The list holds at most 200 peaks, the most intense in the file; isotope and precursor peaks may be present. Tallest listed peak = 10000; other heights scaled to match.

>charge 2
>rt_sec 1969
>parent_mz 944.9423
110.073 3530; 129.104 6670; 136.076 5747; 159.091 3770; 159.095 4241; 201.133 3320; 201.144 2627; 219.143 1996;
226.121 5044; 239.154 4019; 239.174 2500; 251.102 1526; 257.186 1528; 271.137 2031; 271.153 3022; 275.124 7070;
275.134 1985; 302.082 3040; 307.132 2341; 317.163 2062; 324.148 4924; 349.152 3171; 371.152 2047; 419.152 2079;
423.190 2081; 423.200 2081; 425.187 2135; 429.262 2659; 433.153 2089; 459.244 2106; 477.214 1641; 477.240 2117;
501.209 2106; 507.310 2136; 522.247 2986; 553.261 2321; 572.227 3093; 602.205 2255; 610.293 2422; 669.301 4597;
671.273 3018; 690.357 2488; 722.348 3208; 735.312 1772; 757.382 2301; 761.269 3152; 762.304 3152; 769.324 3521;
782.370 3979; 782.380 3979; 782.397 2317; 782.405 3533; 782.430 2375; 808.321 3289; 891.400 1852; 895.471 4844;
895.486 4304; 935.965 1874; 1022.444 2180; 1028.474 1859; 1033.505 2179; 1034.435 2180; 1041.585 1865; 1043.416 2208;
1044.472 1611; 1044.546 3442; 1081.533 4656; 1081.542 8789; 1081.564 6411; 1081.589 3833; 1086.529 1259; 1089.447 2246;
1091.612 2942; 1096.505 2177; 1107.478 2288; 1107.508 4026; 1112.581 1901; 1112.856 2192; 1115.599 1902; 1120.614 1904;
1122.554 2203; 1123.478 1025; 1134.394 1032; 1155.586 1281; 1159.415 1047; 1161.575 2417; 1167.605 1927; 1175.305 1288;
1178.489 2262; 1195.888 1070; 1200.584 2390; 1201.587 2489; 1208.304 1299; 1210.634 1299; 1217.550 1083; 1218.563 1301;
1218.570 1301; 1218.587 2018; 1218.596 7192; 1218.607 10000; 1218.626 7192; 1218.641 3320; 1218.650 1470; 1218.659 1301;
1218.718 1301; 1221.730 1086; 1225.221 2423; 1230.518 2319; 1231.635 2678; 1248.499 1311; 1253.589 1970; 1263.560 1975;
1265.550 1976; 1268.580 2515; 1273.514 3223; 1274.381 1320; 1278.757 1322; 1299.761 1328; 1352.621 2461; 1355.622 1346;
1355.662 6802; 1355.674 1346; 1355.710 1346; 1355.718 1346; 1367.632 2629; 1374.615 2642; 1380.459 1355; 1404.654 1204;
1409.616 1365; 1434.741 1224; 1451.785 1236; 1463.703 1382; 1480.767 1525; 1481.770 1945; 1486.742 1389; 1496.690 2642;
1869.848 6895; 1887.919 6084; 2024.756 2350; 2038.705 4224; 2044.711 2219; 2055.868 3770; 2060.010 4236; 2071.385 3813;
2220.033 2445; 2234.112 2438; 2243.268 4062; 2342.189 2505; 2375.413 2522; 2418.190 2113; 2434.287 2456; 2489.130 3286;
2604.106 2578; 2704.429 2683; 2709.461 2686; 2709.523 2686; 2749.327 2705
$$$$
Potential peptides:
#1 ESWMHHWLLFEMSR - 99%
Elemental formula: C87H121N23O21S2; Calculated monoisotopic mass: 1887.8549 Da; Precursor error: +8.0 ppm; Matched intensity: 15%; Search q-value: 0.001; Source protein: HLA class II histocompatibility antigen gamma chain (CD74, P04233); Residues: 182-195; Taxon: Homo sapiens; Precursor neutral mass: 1887.870 Da; Stretches of unproven order: E1-M4, M12-R14
Ion assignments:
y5: 669.301
y6 +L: 782.380
y7 +L: 895.471
y8 +W: 1081.542
y9 +H: 1218.607
y10 +H: 1355.662
b5: 671.273
b6 +H: 808.321
b8 +WL: 1107.478
b10 +LF: 1367.632
b11 +E: 1496.690
y9-H2O: 1200.584
y9-NH3: 1201.587
imm(H): 110.073
imm(W): 159.091

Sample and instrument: Sample source (organism): Homo sapiens. Sample conditions: run type: fraction series; strain: IHW09004; material: HLA-homozygous B lymphoblastoid cells; medium: RPMI with 15% fetal bovine serum and sodium pyruvate; extract: HLA-DQ-bound peptides (SPVL3 antibody affinity eluate); fraction: RP-HPLC fraction 26. The analysis was done without digesting the sample with a protease. MS instrument: TripleTOF 5600.